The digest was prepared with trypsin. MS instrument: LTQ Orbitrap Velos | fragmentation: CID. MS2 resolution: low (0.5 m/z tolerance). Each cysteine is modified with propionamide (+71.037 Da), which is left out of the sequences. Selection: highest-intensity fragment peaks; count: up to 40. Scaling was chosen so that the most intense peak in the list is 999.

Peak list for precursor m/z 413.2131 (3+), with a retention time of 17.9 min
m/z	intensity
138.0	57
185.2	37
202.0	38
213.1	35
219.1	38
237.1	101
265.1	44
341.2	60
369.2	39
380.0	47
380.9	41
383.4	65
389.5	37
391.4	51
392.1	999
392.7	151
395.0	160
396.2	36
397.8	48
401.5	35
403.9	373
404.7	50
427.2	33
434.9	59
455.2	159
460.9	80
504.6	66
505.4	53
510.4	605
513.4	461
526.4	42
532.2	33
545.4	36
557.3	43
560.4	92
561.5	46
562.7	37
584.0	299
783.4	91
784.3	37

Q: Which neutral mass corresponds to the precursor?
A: That works out to 1236.617 Da: (m/z − 1.00728) × 3.

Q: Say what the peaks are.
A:
y5: 557.3
y7: 783.4
y7²⁺: 392.1
y8²⁺: 460.9
y9²⁺: 510.4
y10²⁺: 584.0
b2: 219.1
b4: 455.2
b6²⁺: 341.2
b7²⁺: 397.8
y7+i: 784.3

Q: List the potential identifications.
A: AM(ox)VHPEIAPEK, probability 0.99

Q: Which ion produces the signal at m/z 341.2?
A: m/z: 341.2 | Ion: b6²⁺ | Description: the first 6 residues (AMVHPE), charge 2+

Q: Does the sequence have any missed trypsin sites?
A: The peptide contains none.

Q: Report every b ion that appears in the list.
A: b2, b4, b6 and b7.

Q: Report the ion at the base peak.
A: The ion at m/z 392.1 is y7²⁺, corresponding to the last 7 residues (PEIAPEK), charge 2+.